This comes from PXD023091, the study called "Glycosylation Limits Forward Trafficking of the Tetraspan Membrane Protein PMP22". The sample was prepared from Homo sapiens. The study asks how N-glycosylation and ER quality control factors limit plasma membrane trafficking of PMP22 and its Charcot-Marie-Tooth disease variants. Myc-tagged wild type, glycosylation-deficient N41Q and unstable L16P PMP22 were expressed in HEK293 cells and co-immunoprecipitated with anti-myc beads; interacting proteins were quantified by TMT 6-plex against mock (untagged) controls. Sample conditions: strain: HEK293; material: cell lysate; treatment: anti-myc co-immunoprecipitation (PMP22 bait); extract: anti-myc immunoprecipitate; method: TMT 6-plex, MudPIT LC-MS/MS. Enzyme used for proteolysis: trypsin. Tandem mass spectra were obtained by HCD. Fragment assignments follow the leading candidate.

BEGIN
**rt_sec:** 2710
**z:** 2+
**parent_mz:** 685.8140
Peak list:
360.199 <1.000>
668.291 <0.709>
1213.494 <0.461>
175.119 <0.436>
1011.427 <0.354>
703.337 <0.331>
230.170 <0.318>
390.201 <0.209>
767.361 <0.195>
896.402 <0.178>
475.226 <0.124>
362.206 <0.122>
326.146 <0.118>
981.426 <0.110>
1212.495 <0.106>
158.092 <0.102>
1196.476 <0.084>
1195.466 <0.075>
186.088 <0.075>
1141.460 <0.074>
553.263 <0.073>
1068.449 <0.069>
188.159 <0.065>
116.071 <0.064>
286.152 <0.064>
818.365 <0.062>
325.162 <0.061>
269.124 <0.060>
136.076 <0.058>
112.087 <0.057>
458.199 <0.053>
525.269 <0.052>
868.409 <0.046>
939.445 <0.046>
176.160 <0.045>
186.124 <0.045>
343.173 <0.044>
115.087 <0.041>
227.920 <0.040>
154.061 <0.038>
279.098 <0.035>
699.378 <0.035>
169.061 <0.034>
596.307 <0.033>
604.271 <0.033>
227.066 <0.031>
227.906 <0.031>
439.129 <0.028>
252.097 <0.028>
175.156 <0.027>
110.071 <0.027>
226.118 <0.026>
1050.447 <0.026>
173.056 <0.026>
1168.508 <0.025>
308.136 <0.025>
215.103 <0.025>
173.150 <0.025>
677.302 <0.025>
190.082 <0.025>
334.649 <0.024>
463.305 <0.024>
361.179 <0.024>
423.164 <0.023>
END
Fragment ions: y3 at 360.20, b3 at 668.29, y1 at 175.12, b6 at 1011.43, y6 at 703.34, tag ion at 230.17, b1 at 390.20, b4 at 767.36, b5 at 896.40, y4 at 475.23, a1 at 362.21, y8 at 981.43, y1-NH3 at 158.09, internal GQ at 186.09, b2 at 553.26, b7 at 1068.45, y2-NH3 at 286.15, y7 at 818.37, Y immonium at 136.08, R-NH3 immonium at 112.09, y4-NH3 at 458.20, a2 at 525.27, a5 at 868.41, y3-NH3 at 343.17, internal YD at 279.10, y5 at 604.27, b7-H2O at 1050.45, internal DG at 173.06, internal DV at 215.10, parent-NH3²⁺ at 677.30
Ranking:
1) (+229.16)-C(+57.02)YDVEDGQR - 0.99
Mods: a TMT 6/10/11-plex tag on the N-terminus and carbamidomethylation on C1 | Backbone bonds with an ion: 8 of 8 | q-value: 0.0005 | Protein: Transmembrane 9 superfamily member 2 (TM9SF2, Q99805) | Location: 164-172 | Protein's organism: Homo sapiens | Precursor neutral mass: 1369.613 Da | Order not fixed by the main ion series: none